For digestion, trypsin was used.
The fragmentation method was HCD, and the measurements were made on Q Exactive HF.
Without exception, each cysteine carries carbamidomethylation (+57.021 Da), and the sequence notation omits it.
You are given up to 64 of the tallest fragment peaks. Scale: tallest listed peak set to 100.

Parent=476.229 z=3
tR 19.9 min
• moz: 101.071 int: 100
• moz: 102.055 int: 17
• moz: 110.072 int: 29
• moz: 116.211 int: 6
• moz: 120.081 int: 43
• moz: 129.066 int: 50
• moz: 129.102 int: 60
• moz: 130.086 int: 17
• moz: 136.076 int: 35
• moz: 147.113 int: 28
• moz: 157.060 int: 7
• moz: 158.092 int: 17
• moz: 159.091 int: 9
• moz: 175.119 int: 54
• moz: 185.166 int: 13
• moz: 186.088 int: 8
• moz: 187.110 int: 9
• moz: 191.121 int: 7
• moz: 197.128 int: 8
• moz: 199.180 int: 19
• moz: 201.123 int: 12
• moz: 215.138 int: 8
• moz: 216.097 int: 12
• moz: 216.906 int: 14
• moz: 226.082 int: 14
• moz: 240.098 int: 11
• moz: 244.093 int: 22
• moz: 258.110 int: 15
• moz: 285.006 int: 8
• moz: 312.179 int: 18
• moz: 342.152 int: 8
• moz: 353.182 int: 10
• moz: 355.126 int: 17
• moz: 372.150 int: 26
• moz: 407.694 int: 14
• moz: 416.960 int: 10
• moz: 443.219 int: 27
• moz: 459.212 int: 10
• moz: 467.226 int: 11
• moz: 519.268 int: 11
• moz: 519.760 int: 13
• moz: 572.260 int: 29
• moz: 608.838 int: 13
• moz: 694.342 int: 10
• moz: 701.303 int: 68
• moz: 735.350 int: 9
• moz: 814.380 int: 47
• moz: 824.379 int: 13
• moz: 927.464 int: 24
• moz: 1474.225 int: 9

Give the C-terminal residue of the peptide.
Arginine, R.

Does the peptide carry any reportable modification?
None to report.

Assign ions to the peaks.
- 175.119: y1+ +R
- 312.179: y2+ +H
- 443.219: y3+ +M
- 572.260: y4+ +E
- 701.303: y5+ +E
- 814.380: y6+ +L
- 407.694: y6++
- 927.464: y7+ +L
- 129.066: b2+ +GA
- 372.150: b4+ +NE
- 158.092: y1-NH3+
- 342.152: y5-H2O++
- 519.268: y8-H2O++
- 519.760: y8-NH3++
- 226.082: b3-NH3+
- 355.126: b4-NH3+
- 101.071: a2+
- 186.088: internal AN
- 216.097: internal NE-CO
- 240.098: internal EQ-H2O
- 244.093: internal NE
- 258.110: internal EQ
- 102.055: imm(E)
- 110.072: imm(H)

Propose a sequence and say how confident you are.
GANEQLLEEMHR (very high)

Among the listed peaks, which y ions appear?
y1, y2, y3, y4, y5, y6 and y7.